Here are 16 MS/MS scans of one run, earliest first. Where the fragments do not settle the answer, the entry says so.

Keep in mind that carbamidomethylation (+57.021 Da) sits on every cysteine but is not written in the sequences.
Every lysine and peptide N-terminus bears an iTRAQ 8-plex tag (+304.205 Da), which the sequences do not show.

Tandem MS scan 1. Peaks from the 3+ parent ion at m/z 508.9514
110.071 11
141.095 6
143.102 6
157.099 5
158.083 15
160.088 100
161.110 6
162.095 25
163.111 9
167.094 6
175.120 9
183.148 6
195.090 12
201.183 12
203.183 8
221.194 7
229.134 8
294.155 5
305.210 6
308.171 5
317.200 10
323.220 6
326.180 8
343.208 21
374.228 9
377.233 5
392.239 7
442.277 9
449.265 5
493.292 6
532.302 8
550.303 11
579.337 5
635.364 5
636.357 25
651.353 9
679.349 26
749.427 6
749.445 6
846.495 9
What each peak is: 175.12: y1 +R, 343.21: y3 +PA, 442.28: y4 +V, 579.34: y5 +H, 636.36: y6 +G, 749.45: y7 +L, 846.50: y8 +P, 392.24: b1 +S, 493.29: b2 +T, 550.30: b3 +G, 679.35: b4 +E, 229.13: y2-NH3, 326.18: y3-NH3, 532.30: b3-H2O, 294.16: internal-GHV, 308.17: internal-LGH, 110.07: Imm-H, 305.21: whole tag
Putative IDs:
- STGEPLGHVPAR: near certain
Bonds covered: 10 of 11 | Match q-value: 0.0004 | Organism: Mus musculus

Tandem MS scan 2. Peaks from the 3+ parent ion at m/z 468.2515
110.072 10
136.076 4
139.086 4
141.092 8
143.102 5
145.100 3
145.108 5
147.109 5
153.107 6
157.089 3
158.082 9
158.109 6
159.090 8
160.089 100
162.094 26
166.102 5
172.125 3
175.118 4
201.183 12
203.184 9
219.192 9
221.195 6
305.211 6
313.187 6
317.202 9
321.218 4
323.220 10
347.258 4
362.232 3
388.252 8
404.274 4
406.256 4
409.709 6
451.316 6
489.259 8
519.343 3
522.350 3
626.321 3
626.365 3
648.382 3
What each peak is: 175.12: y1 +R, 489.26: y3 +WQ, 626.32: y4 +H, 406.26: b1 +T, 519.34: b2 +L, 648.38: b3 +E, 110.07: Imm-H, 159.09: Imm-W, 305.21: whole tag
Putative IDs:
- TLEEHWQR: very likely
Bonds covered: 6 of 7 | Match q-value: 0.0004 | Organism: Mus musculus

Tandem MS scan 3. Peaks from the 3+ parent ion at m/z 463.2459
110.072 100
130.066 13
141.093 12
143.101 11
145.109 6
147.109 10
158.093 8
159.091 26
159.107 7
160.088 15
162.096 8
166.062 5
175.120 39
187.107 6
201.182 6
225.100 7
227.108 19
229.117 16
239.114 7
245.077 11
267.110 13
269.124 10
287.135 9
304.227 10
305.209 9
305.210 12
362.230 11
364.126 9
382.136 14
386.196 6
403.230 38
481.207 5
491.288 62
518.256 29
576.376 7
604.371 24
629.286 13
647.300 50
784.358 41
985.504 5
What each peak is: 175.12: y1 +R, 403.23: y3 +VE, 518.26: y4 +D, 647.30: y5 +E, 784.36: y6 +H, 491.29: b1 +W, 604.37: b2 +I, 985.50: b5 +HED, 158.09: y1-NH3, 287.14: y2-NH3, 629.29: y5-H2O, 576.38: a2, 229.12: internal-VE, 239.11: internal-HE-CO, 245.08: internal-ED, 267.11: internal-HE, 364.13: internal-HED-H2O, 382.14: internal-HED, 481.21: internal-HEDV, 110.07: Imm-H, 159.09: Imm-W, 305.21: whole tag
Putative IDs:
- WIHEDVER: near certain
Bonds covered: 6 of 7 | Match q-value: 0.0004 | Organism: Mus musculus

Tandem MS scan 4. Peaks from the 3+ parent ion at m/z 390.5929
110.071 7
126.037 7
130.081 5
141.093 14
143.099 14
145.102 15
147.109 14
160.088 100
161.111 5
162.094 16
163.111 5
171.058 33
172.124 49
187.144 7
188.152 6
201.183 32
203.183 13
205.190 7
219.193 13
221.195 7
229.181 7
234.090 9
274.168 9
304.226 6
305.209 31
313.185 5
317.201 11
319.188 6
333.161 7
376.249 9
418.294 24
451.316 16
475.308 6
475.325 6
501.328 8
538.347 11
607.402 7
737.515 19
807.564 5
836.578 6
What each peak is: 538.35: y4, 501.33: b2-H2O, 110.07: Imm-H
Putative IDs:
- TLLLLHR: toss-up

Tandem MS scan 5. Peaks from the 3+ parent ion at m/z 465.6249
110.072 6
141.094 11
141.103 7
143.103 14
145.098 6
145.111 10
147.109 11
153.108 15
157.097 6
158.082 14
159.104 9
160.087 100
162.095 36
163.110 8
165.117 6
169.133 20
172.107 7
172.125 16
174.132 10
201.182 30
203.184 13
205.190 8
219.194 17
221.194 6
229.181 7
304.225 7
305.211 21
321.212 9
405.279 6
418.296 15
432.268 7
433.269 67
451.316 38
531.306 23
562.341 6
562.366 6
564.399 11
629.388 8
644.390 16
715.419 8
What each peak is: 451.32: y1 +K, 564.40: y2 +I, 433.27: b1 +Q, 629.39: b3 +PV, 405.28: a1, 305.21: whole tag
Putative IDs:
- QPVMAIK: very likely
Bonds covered: 4 of 6 | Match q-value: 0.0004 | Organism: Mus musculus

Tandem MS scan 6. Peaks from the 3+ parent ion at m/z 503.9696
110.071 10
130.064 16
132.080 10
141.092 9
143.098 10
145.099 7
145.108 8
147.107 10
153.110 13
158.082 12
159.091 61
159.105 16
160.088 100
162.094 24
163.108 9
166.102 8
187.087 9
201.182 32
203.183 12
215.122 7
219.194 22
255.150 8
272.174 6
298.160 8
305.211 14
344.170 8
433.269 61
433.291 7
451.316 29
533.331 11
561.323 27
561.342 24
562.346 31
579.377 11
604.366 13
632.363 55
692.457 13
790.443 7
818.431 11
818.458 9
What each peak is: 451.32: y1 +K, 579.38: y2 +Q, 692.46: y3 +I, 433.27: b1 +Q, 561.32: b2 +Q, 632.36: b3 +A, 562.35: y2-NH3, 533.33: a2, 604.37: a3, 159.09: Imm-W, 305.21: whole tag
Putative IDs:
- QQAWIQK: near certain
Bonds covered: 6 of 6 | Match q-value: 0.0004 | Organism: Mus musculus

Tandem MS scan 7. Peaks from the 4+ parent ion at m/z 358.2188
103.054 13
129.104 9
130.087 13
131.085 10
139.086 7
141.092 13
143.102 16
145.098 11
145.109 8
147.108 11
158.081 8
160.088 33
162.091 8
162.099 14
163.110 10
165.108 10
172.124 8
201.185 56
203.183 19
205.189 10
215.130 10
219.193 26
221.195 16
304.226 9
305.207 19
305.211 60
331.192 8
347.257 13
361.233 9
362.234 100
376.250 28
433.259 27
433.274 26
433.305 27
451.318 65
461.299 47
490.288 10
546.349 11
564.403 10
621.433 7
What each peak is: 451.32: y1 +K, 564.40: y2 +L, 362.23: b1 +G, 461.30: b2 +V, 433.31: a2, 305.21: whole tag
Putative IDs:
- GVFNSGLK: near certain
Bonds covered: 4 of 7 | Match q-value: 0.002 | Organism: Mus musculus

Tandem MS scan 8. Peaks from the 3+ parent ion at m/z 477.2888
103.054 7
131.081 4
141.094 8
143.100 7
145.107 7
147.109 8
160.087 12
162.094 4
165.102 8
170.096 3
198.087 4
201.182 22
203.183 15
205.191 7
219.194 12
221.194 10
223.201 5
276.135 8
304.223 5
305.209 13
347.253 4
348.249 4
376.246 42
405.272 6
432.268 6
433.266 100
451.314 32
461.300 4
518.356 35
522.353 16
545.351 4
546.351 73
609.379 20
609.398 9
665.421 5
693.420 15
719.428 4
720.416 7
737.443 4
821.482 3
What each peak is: 451.31: y1 +K, 522.35: y2 +A, 609.38: y3 +S, 737.44: y4 +Q, 376.25: b1 +A, 433.27: b2 +G, 546.35: b3 +I, 693.42: b4 +F, 821.48: b5 +Q, 719.43: y4-H2O, 720.42: y4-NH3, 348.25: a1, 405.27: a2, 518.36: a3, 665.42: a4, 305.21: whole tag
Putative IDs:
- AGIFQSAK: near certain
Bonds covered: 7 of 7 | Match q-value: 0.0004 | Organism: Mus musculus

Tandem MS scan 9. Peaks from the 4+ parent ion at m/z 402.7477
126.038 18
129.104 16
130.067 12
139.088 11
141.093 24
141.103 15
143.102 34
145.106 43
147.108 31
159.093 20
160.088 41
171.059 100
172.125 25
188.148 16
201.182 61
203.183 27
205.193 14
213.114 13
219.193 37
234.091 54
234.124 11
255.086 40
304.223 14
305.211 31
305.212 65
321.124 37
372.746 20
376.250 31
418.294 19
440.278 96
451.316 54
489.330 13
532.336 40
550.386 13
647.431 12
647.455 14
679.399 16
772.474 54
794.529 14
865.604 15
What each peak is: 451.32: y1 +K, 550.39: y2 +V, 647.43: y3 +P, 372.75: y4^2 +P, 418.29: b1 +L, 532.34: b2 +N, 679.40: b3 +F, 305.21: whole tag
Putative IDs:
- LNFANPPVK: very likely
Bonds covered: 7 of 8 | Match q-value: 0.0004 | Organism: Mus musculus

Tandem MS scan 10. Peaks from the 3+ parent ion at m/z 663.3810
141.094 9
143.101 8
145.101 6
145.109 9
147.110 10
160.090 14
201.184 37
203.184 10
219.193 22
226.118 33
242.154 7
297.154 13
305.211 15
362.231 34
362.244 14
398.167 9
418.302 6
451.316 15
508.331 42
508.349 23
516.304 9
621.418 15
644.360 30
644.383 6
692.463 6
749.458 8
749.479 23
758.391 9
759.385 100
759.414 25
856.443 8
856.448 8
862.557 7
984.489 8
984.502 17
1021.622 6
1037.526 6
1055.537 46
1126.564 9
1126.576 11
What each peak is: 451.32: y1 +K, 508.33: y2 +G, 621.42: y3 +L, 692.46: y4 +A, 749.48: y5 +G, 862.56: y6 +L, 362.23: b1 +G, 516.30: b3 +PG, 644.36: b4 +Q, 759.39: b5 +D, 856.45: b6 +P, 984.50: b7 +Q, 1055.54: b8 +A, 1126.58: b9 +A, 1037.53: b8-H2O, 226.12: internal-PQ, 297.15: internal-PQA, 398.17: internal-PGQD, 305.21: whole tag
Putative IDs:
- GPGQDPQAALGALGK: near certain
Bonds covered: 13 of 14 | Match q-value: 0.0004 | Organism: Mus musculus

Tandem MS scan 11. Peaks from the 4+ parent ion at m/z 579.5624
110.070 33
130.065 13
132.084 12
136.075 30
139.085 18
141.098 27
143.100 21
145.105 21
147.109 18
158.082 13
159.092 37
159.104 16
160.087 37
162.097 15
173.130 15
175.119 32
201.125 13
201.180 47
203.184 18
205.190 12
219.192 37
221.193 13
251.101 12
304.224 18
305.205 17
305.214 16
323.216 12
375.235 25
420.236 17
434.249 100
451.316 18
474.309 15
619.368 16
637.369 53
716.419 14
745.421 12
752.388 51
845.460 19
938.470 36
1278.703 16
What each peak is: 175.12: y1 +R, 375.24: y3 +TV, 474.31: y4 +V, 637.37: y5 +Y, 752.39: y6 +D, 938.47: y7 +W, 434.25: b1 +E, 1278.70: b6, 619.37: y5-H2O, 173.13: internal-VT-CO, 201.13: internal-VT, 716.42: internal-PEGK, 845.46: internal-PEGKE, 136.08: Imm-Y, 159.09: Imm-W, 305.21: whole tag
Putative IDs:
- EPEGKEVWDYVTVR: near certain
Bonds covered: 8 of 13 | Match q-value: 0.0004 | Organism: Mus musculus

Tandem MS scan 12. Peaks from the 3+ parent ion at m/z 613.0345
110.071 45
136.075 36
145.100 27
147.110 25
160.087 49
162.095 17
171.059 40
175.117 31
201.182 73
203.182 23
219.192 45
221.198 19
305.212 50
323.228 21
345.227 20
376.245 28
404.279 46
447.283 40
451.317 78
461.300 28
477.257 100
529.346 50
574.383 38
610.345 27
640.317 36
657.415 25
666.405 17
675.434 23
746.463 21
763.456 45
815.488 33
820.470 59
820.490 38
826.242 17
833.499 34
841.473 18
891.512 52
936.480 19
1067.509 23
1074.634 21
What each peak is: 175.12: y1 +R, 345.23: y3 +LG, 529.35: y5 +AI, 666.41: y6 +H, 763.46: y7 +P, 820.47: y8 +G, 891.51: y9 +A, 404.28: b1 +V, 461.30: b2 +G, 574.38: b3 +L, 675.43: b4 +T, 746.46: b5 +A, 833.50: b6 +S, 1074.63: b9 +LAG, 657.42: b4-H2O, 815.49: b6-H2O, 110.07: Imm-H, 305.21: whole tag
Putative IDs:
- VGLTASLAGPHAILGR: near certain
Bonds covered: 13 of 15 | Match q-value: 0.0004 | Organism: Mus musculus

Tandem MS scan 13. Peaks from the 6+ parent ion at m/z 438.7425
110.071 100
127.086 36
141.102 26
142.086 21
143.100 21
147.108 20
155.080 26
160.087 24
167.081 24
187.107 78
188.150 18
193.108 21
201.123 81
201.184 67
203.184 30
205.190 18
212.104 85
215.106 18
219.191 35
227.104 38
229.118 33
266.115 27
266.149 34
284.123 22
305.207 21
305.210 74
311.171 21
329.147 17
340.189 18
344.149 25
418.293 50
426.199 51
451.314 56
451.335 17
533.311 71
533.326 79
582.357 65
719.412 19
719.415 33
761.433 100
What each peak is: 451.31: y1 +K, 582.36: y2 +M, 719.42: y3 +H, 418.29: b1 +L, 533.33: b2 +D, 761.43: b4 +ID, 266.12: internal-GPE-H2O, 284.12: internal-GPE, 311.17: internal-VPN, 329.15: internal-NVD, 426.20: internal-DVPN, 110.07: Imm-H, 305.21: whole tag
Putative IDs:
- LDIDVPNVDVQGPELHMK: very likely
Bonds covered: 6 of 17 | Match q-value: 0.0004 | Organism: Mus musculus

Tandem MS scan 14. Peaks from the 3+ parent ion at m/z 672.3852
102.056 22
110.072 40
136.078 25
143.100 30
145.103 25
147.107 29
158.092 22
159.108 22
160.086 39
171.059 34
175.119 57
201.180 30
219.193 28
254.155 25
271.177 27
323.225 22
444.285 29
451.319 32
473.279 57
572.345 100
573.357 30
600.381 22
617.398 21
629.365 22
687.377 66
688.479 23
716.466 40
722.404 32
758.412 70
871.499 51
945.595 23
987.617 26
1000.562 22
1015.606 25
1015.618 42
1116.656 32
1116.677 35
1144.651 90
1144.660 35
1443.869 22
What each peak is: 175.12: y1 +R, 473.28: y5, 572.35: y6 +V, 687.38: y7 +D, 758.41: y8 +A, 871.50: y9 +L, 617.40: b3 +RVG, 716.47: b4 +V, 1015.62: b7 +LGE, 1144.66: b8 +E, 629.37: b9^2 +L, 722.40: b11^2 +AD, 158.09: y1-NH3, 271.18: y2-NH3, 600.38: b3-NH3, 987.62: a7, 1116.66: a8, 102.06: Imm-E
Putative IDs:
- RVGVLGEELADVGGALR: near certain
Bonds covered: 9 of 16 | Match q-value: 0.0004 | Organism: Mus musculus

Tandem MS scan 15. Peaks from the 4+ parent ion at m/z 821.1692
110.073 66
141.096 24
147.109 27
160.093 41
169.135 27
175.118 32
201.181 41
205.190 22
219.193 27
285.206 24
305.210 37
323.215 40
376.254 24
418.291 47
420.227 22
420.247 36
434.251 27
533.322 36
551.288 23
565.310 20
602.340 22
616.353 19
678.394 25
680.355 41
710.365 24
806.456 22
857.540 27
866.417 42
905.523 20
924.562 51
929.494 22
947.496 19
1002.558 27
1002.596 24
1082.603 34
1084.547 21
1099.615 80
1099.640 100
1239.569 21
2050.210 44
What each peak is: 175.12: y1 +R, 565.31: y4 +LYN, 678.39: y5 +I, 806.46: y6 +Q, 905.52: y7 +V, 1002.56: y8 +P, 1099.62: y9 +P, 420.25: b1 +D, 533.32: b2 +L, 680.36: b3 +M[Oxidation], 1082.60: y9-NH3, 110.07: Imm-H
Putative IDs:
- DLM[Oxidation]LMSHLQDNIQHADPPVQILYNR: very likely
Bonds covered: 10 of 24 | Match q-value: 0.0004 | Organism: Mus musculus

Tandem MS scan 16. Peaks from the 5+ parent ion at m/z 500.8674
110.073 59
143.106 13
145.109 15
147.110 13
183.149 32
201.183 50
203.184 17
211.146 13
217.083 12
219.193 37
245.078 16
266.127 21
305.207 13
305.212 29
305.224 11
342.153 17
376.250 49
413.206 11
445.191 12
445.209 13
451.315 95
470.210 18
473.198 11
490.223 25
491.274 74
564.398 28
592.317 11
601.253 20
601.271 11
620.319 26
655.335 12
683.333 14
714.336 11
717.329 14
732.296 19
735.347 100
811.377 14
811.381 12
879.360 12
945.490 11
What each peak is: 451.32: y1 +K, 564.40: y2 +L, 376.25: b1 +A, 491.27: b2 +D, 620.32: b3 +E, 735.35: b4 +D, 945.49: b6 +PI, 717.33: b4-H2O, 592.32: a3, 217.08: internal-DE-CO, 245.08: internal-DE, 266.13: internal-HQ, 342.15: internal-GFH, 473.20: internal-MGFH, 683.33: internal-PIMGFH, 110.07: Imm-H, 305.21: whole tag
Putative IDs:
- ADEDPIMGFHQMFLLK: very likely
Bonds covered: 7 of 15 | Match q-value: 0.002

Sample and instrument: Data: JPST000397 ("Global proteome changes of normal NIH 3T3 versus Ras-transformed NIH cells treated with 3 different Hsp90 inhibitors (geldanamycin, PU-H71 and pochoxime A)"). Sample organism: Mus musculus. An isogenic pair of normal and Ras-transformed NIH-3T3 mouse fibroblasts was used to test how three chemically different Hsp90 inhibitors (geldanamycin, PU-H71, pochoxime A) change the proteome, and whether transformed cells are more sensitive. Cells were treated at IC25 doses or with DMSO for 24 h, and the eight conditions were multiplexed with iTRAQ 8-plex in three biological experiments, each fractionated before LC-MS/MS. Recorded for this sample: material: cultured fibroblast cells; time: 24 h treatment; medium: DMEM with 10% fetal bovine serum; mixed in run: normal NIH-3T3 and Ras-transformed NIH-3T3 cells treated with vehicle (DMSO), geldanamycin, PU-H71 or pochoxime A. Digestion enzyme: trypsin. Acquired on TripleTOF 5600.